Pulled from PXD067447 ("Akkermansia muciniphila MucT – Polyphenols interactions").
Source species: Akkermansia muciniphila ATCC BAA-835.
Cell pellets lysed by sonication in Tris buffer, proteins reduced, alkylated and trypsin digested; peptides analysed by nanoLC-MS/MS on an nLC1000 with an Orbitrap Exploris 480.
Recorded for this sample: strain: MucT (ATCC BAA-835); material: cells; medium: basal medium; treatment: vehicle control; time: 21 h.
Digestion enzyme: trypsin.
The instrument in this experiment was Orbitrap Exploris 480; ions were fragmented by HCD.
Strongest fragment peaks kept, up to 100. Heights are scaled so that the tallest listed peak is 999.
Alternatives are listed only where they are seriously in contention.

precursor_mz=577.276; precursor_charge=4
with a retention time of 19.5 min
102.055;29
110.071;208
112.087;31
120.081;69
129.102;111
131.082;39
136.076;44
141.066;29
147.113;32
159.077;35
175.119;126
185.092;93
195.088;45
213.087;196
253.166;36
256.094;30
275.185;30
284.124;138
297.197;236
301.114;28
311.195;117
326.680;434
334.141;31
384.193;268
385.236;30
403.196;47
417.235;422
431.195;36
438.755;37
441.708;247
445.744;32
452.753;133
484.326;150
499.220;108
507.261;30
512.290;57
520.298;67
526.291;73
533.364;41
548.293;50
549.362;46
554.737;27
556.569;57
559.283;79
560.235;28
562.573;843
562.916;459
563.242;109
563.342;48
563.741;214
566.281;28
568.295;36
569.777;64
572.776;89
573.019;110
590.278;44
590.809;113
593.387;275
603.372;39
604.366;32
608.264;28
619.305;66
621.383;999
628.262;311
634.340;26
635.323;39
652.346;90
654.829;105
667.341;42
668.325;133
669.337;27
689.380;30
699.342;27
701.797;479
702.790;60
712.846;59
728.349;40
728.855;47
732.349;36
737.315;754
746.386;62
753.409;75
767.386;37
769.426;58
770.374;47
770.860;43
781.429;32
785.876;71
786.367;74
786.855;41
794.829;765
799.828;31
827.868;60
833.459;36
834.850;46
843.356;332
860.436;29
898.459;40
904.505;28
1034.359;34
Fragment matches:
102.055 Imm-E
110.071 Imm-H
112.087 Imm-R-NH3
120.081 Imm-F
136.076 Imm-Y
175.119 y1
185.092 int(PD-CO)
213.087 int(PD)
253.166 b2-NH3
284.124 int(PDA)
311.195 b5(2+)
326.680 y5(2+)
334.141 int(DAF)
384.193 y6(2+)
417.235 b7(2+)
431.195 int(PDAF)
441.708 y7(2+)
452.753 b8(2+)
484.326 b4
499.220 y8(2+)
526.291 b9(2+)
548.293 y4-NH3
554.737 y9-H2O(2+)
560.235 int(PDAFE)
562.573 y14(3+)
563.741 y9(2+)
572.776 precursor-H2O(4+)
573.019 precursor-NH3(4+)
590.809 b10(2+)
593.387 a5
603.372 b5-H2O
608.264 y15(3+)
621.383 b5
628.262 y10(2+)
634.340 y5-H2O
635.323 y5-NH3
652.346 y5
701.797 y11(2+)
712.846 b12(2+)
737.315 y12(2+)
767.386 y6
794.829 y13(2+)
827.868 b14(2+)
833.459 b7
834.850 y14-NH3(2+)
843.356 y14(2+)
904.505 b8
Top candidate: LRLTHPDAFEEDDDSYARR
Confidence: 99%
Modifications: none | Share of listed intensity explained: 73% | Bond coverage: 12 of 18 | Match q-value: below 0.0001 | Source protein: Peptide deformylase (def, B2UMC6) | Protein positions: 186-204 | Observed mass: 2305.075 Da | Order not fixed by the main ion series: L1-T4, S15-R18